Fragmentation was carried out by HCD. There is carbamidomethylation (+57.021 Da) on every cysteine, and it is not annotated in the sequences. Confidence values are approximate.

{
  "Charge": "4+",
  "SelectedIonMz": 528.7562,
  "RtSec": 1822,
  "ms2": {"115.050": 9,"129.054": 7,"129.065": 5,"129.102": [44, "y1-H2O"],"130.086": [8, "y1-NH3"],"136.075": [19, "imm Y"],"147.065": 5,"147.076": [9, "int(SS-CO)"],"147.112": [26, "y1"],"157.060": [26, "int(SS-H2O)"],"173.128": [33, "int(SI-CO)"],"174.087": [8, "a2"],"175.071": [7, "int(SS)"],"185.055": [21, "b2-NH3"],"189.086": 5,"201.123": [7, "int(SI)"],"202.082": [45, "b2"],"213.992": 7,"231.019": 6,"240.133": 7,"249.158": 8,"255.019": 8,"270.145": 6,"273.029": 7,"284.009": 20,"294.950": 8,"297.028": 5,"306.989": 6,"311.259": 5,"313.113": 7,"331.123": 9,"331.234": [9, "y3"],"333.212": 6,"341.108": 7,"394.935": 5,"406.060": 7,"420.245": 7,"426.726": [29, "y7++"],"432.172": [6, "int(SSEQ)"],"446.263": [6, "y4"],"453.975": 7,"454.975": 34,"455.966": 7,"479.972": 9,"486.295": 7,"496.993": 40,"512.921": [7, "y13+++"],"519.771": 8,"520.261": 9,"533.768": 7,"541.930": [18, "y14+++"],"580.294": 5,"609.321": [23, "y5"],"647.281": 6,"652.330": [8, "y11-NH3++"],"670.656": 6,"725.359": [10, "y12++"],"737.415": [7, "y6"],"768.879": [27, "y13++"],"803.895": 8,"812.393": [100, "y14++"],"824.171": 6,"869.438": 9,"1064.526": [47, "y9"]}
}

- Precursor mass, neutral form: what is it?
  Multiplying (m/z − 1.00728) by 4 gives a neutral mass of 2110.996 Da.

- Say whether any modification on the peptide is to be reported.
  The answer is no.

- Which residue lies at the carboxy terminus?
  K (lysine).

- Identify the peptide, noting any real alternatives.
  {"SNSSISSEQKPDDKYDALK": 0.99}

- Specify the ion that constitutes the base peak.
  For m/z 812.393, the assignment is y14++: the last 14 residues (SSEQKPDDKYDALK), charge 2+.

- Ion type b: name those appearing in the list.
  b2.